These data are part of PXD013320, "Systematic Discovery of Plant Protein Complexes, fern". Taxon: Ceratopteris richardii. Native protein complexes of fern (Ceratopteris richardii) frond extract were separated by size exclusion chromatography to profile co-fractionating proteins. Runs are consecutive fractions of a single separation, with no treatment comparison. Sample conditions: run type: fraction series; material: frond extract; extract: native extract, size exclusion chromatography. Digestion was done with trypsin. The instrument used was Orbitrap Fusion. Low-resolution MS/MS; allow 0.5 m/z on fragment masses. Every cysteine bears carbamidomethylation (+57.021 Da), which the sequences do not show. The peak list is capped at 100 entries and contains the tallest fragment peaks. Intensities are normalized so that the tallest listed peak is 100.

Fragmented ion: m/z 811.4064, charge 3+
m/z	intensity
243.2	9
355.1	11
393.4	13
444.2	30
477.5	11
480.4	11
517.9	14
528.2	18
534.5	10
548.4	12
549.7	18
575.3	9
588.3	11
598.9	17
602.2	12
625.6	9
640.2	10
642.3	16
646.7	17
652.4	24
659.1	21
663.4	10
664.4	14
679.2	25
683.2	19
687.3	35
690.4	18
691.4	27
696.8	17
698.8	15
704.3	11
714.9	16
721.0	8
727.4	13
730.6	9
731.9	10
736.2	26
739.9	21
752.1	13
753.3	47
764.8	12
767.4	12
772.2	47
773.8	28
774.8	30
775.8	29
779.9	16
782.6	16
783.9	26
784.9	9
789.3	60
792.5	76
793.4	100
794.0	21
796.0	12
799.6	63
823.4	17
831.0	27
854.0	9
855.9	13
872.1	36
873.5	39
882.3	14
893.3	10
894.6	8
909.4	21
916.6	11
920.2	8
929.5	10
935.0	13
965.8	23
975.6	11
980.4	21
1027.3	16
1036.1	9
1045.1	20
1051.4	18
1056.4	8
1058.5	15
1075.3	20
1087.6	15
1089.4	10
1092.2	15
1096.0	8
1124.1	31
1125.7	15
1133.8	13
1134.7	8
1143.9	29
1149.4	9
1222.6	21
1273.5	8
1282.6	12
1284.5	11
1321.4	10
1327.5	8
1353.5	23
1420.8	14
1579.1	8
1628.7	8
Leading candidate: IETEDVPEKGEVSTEVSSGAAGIK (prob. 99%)
Formula: C102H170N26O42
Matched intensity: 17%
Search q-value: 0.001
From protein: Uncharacterized protein (KP509_37G060700, A0A8T2Q9V6)
Protein positions: 88-111
Neutral mass: 2431.197 Da
Fragment ions: b2 243.2 | b10^2+ 549.7 | b5 588.3 | b6 687.3 | y8 690.4 | y9 789.3 | b16^2+ 872.1 | y18^2+ 873.5 | y20^2+ 980.4 | y21^2+ 1045.1 | b21^2+ 1058.5 | y22^2+ 1096.0 | b23^2+ 1143.9